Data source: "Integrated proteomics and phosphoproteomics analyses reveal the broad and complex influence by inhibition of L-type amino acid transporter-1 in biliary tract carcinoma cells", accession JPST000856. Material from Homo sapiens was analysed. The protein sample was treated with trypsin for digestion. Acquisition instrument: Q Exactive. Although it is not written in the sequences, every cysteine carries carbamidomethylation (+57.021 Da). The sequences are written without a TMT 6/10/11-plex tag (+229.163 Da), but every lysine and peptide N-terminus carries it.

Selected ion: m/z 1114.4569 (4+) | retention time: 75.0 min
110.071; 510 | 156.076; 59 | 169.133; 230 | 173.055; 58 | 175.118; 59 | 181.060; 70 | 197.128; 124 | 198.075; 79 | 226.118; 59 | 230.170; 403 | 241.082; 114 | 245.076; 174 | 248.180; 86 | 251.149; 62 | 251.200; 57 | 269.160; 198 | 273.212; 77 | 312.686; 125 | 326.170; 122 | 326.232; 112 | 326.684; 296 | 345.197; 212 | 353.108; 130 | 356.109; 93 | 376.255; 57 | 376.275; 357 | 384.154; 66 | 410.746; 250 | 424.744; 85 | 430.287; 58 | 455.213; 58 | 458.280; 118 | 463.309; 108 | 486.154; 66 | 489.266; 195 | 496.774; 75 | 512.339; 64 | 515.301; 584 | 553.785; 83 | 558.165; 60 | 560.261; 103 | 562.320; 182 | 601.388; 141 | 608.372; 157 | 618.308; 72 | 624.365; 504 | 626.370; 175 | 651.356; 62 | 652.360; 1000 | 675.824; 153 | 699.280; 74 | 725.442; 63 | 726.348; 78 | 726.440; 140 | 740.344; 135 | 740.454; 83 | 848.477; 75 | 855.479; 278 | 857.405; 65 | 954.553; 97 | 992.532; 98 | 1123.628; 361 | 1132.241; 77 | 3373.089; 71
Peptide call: DLGHPVEEEDELES[+79.9663]GDQEDEDDES[+79.9663]EDPGKDLDHI
Est. probability: 0.90
Error: -1.4 ppm | Explained intensity: 65% | Cleavages seen: 12 of 33 | Protein: General vesicular transport factor p115 (USO1, O60763) | Taxon: Homo sapiens | Measured neutral mass: 4453.798 Da | Residues whose order the peaks leave open: P5-V6, L12-D26, P27-D32, H33-I34
Assignments:
y2	269.160
y8	1123.628
y8²⁺	562.320
b1	345.197
b2	458.280
b3	515.301
b4	652.360
b4²⁺	326.684
b6	848.477
b6²⁺	424.744
b7²⁺	489.266
b8²⁺	553.785
b9²⁺	618.308
b10²⁺	675.824
b11²⁺	740.344
y2-H2O	251.149
a2	430.287
a4	624.365
int PV-CO	169.133
int GD	173.055
int PV	197.128
int ED	245.076
int PVE	326.170
int PVEE	455.213
int PGK	512.339
int PVEEED	699.280
int PGKDL	740.454
int PGKDLD	855.479
imm H	110.071
cleaved tag	230.170